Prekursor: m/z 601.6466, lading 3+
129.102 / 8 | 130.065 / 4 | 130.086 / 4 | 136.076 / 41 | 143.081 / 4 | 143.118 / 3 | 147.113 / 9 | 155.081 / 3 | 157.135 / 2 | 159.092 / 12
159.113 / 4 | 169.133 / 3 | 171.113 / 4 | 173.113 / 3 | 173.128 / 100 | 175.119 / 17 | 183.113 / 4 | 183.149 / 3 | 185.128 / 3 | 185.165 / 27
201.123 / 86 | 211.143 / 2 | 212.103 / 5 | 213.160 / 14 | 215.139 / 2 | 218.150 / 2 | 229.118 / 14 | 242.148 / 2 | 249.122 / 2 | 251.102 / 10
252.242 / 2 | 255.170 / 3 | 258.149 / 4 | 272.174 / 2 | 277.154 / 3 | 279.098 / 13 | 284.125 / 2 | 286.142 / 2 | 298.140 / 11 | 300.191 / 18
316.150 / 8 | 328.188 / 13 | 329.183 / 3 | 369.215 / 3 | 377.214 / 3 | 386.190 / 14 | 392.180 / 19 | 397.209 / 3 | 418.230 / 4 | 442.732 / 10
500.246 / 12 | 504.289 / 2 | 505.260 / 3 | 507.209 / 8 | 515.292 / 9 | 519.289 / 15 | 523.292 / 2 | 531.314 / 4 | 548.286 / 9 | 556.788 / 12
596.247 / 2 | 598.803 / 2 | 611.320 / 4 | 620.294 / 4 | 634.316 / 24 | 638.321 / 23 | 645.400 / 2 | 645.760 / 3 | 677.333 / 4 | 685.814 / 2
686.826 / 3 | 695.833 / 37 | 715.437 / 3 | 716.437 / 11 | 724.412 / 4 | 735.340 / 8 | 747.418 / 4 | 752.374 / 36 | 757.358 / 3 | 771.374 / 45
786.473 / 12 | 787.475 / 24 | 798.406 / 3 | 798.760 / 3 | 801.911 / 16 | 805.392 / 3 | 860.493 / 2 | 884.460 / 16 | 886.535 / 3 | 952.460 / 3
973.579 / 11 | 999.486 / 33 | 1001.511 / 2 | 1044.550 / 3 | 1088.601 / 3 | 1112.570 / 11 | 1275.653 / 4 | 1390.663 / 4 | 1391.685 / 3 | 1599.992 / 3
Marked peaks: 175.119 (y1 +R) | 377.214 (y3 +TT) | 519.289 (y5 +AA) | 634.316 (y6 +D) | 771.374 (y7 +H) | 386.190 (y7^2) | 884.460 (y8 +L) | 442.732 (y8^2) | 999.486 (y9 +D) | 500.246 (y9^2) | 1112.570 (y10 +L) | 556.788 (y10^2) | 638.321 (y11^2 +Y) | 1390.663 (y12 +D) | 695.833 (y12^2) | 752.374 (y13^2 +I) | 801.911 (y14^2 +V) | 201.123 (b2 +SL) | 300.191 (b3 +V) | 686.826 (y12-H2O^2) | 183.113 (b2-H2O) | 173.128 (a2) | 143.081 (internal AA) | 185.165 (internal LV-CO) | 213.160 (internal LV) | 251.102 (internal DY-CO) | 277.154 (internal YL) | 279.098 (internal DY) | 328.188 (internal VID) | 392.180 (internal IDY) | 507.209 (internal DYLD) | 136.076 (immonium Y)
Proposed sequence: SLVIDYLDLHDAATTR
Est. probability: 0.99
Elemental formula: C79H127N21O27 | Precursor mass error: -1.7 ppm | Explained intensity: 69% | Backbone bonds with an ion: 12 of 15 | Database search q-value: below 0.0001 | From protein: Helix-turn-helix, type 11 domain protein (Pden_0408, A1AZ28) | Residues: 151-166 | Residues the ladder does not order: S1-L2
Probably mixed in: LDSVAALIAEAK, 2+, precursor 600.85. Ions: 147.113 (y1) | 218.150 (y2) | 229.118 (b2) | 316.150 (b3) | 418.230 (y4) | 531.314 (y5) | 715.437 (y7) | 786.473 (y8)

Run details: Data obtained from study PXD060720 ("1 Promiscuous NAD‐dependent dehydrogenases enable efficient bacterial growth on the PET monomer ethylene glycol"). Biological source: Paracoccus denitrificans SD1. The study asks which enzymes let Paracoccus denitrificans grow on the PET monomer ethylene glycol. Label-free whole-cell proteomics compared cells grown on ethylene glycol with cells grown on glyoxylate, and also profiled laboratory-evolved strains grown on ethylene glycol. Experimental condition: material: cells. The protease here was trypsin. These are HCD spectra acquired on Orbitrap Exploris 480.